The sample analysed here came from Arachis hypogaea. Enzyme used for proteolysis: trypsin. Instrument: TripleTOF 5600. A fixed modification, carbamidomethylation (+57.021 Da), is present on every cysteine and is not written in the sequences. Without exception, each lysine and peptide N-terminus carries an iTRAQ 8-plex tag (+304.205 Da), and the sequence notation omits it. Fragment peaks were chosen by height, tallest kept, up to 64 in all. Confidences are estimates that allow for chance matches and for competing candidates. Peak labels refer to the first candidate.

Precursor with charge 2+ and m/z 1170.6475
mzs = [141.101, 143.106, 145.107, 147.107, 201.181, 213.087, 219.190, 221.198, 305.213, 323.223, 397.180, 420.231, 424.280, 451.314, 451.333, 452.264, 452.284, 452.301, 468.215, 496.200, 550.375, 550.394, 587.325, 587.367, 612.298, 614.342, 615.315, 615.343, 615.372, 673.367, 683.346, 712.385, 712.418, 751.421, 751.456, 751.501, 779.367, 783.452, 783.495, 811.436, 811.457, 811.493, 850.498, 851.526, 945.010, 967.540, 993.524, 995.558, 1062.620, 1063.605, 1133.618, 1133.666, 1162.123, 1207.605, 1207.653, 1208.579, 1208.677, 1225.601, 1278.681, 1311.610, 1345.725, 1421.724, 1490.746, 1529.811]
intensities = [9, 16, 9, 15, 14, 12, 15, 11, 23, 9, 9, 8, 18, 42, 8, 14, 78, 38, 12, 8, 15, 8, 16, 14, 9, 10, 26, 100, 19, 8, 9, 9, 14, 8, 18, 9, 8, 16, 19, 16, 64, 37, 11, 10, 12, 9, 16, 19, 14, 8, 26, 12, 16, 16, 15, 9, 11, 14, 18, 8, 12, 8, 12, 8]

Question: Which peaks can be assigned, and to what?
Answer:
y1 +K 451.31
y2 +V 550.39
y4 +SN 751.46
y7 +PDV 1062.62
y8 +A 1133.67
y10 +PD 1345.73
y10^2 673.37
y12 +PS 1529.81
y15^2 +YPV 945.01
b1 +F 452.28
b2 +Y 615.34
b3 +P 712.39
b4 +V 811.46
b6 +PS 995.56
b8 +PD 1207.65
b9 +A 1278.68
b11 +PD 1490.75
a1 424.28
precursor-NH3^2 1162.12
internal PD 213.09
internal PDAPD 496.20
internal PDVSNV 612.30
whole tag 305.21

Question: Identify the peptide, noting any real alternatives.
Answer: FYPVPSPDAPDVSNVK (0.99)

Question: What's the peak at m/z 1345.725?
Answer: The ion y10 gives the peak at m/z 1345.725; it corresponds to the last 10 residues (PDAPDVSNVK), charge 1+.

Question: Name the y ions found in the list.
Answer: y1, y2, y4, y7, y8, y10, y12 and y15.